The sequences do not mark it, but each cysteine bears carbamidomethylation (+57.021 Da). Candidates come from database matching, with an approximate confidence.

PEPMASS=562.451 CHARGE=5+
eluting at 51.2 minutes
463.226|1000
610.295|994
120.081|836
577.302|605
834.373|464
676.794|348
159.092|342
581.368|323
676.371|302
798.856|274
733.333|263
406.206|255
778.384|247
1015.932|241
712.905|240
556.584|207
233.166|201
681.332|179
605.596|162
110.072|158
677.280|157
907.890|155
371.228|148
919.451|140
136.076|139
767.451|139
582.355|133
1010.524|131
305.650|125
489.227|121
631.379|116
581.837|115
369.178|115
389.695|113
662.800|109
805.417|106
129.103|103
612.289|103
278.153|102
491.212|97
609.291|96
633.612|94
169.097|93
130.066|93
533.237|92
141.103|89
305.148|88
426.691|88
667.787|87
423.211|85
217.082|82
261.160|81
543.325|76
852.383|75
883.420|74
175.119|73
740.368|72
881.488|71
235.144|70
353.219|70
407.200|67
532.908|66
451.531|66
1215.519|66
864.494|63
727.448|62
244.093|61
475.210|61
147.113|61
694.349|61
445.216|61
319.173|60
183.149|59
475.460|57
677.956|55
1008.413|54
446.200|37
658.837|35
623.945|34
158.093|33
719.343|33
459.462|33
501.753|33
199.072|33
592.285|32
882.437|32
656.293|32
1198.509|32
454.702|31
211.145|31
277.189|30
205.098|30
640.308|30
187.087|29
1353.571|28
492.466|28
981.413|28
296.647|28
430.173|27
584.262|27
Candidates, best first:
1. RHEWQDEFSHIMAM[Oxidation]TDPAFGSSGR (confidence 0.99)
PTMs: oxidation on M14 | Molecular formula: C120H174N36O39S2 | Calculated mass: 2807.2180 Da | Backbone bonds with an ion: 18 of 23 | Protein match: F-box only protein 4 (FBXO4, Q9UKT5) | Location: 300-323 | Taxon: Homo sapiens | Stretches of unproven order: R1-E3, F8-S9, T15-D16, S22-G23
Fragment matches: y1 +R = 175.119, y3 +SG = 319.173, y4 +S = 406.206, y5 +G = 463.226, y6 +F = 610.295, y6²⁺ = 305.650, y7 +A = 681.332, y8 +P = 778.384, y8²⁺ = 389.695, b3 +RHE = 423.211, b4 +W = 609.291, b4²⁺ = 305.148, b5²⁺ +Q = 369.178, b6 +D = 852.383, b6²⁺ = 426.691, b7 +E = 981.413, b7²⁺ = 491.212, b9 +FS = 1215.519, b10²⁺ +H = 676.794, b10³⁺ = 451.531, b11²⁺ +I = 733.333, b11³⁺ = 489.227, b12²⁺ +M = 798.856, b12³⁺ = 532.908, b13²⁺ +A = 834.373, b13³⁺ = 556.584, b14²⁺ +M[Oxidation] = 907.890, b14³⁺ = 605.596, b16²⁺ +TD = 1015.932, y1-NH3 = 158.093, y5-H2O = 445.216, y5-NH3 = 446.200, y6-H2O = 592.285, y6-H2O²⁺ = 296.647, b5-H2O = 719.343, b10-H2O²⁺ = 667.787, PA-CO internal = 141.103, PA internal = 169.097, TD-H2O internal = 199.072, FG internal = 205.098, TD internal = 217.082, QD internal = 244.093, WQD internal = 430.173, imm. H = 110.072, imm. F = 120.081, imm. W = 159.092, b12³⁺ M+1 = 533.237

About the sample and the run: Sampled organism(s): Homo sapiens. The protease here was trypsin. Fragmentation by HCD.